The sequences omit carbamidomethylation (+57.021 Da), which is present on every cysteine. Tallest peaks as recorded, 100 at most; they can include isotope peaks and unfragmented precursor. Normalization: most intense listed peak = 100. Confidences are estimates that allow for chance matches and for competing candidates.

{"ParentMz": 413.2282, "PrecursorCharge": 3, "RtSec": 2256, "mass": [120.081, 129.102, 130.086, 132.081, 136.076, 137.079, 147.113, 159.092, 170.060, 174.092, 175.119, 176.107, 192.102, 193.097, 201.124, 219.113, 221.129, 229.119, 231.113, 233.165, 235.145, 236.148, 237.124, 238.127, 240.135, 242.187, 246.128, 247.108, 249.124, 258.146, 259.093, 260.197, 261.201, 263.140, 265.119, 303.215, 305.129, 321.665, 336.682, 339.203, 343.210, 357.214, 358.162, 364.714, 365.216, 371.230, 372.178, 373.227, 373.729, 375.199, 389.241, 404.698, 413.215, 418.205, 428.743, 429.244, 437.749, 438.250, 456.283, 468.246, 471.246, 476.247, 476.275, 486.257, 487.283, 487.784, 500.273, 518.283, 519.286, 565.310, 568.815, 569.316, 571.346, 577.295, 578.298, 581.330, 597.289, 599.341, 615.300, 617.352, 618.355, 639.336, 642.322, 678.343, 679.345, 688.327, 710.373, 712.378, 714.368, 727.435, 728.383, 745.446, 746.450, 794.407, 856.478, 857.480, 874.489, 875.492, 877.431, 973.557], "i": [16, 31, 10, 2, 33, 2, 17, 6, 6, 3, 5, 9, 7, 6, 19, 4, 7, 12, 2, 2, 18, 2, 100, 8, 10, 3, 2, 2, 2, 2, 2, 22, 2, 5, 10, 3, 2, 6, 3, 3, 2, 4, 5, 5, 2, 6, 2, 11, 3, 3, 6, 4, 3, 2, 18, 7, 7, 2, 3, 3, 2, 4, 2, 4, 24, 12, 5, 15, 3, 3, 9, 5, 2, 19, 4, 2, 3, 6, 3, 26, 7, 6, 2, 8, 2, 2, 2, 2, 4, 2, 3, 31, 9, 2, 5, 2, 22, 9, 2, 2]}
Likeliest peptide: TYVEKVEELK (prob. 99%)
Modified residues: none
Chemical formula: C56H92N12O19
Theoretical neutral mass: 1236.6602 Da
Mass error: +2.1 ppm
Bonds covered: 9 of 9
Precursor neutral mass: 1236.663 Da
Residues whose order the peaks leave open: none
Peaks accounted for: 147.113 y1 | 260.197 y2 | 389.241 y3 | 518.283 y4 | 617.352 y5 | 745.446 y6 | 373.227 y6++ | 874.489 y7 | 437.749 y7++ | 973.557 y8 | 487.283 y8++ | 568.815 y9++ | 265.119 b2 | 129.102 y1-H2O | 130.086 y1-NH3 | 242.187 y2-H2O | 371.230 y3-H2O | 500.273 y4-H2O | 599.341 y5-H2O | 727.435 y6-H2O | 364.714 y6-NH3++ | 856.478 y7-H2O | 428.743 y7-H2O++ | 247.108 b2-H2O | 237.124 a2 | 201.124 int(VE-CO) | 229.119 int(VE) | 235.145 int(YV-CO) | 240.135 int(EK-H2O) | 258.146 int(EK) | 259.093 int(EE) | 263.140 int(YV) | 339.203 int(VEK-H2O) | 357.214 int(VEK) | 358.162 int(VEE) | 372.178 int(EEL) | 456.283 int(VEKV) | 471.246 int(VEEL) | 486.257 int(EKVE) | 136.076 imm(Y) | 137.079 imm(Y) M+1 | 236.148 int(YV-CO) M+1 | 238.127 a2 M+1 | 261.201 y2 M+1 | 365.216 y6-NH3++ M+1 | 373.729 y6++ M+1 | 429.244 y7-H2O++ M+1 | 438.250 y7++ M+1 | 487.784 y8++ M+1 | 519.286 y4 M+1 | 569.316 y9++ M+1 | 618.355 y5 M+1 | 746.450 y6 M+1 | 857.480 y7-H2O M+1 | 875.492 y7 M+1

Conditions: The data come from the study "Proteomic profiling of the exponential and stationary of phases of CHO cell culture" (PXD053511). The sample under study is from Cricetulus griseus. Digestion was done with trypsin. How were the spectra acquired? On Orbitrap Eclipse, using HCD.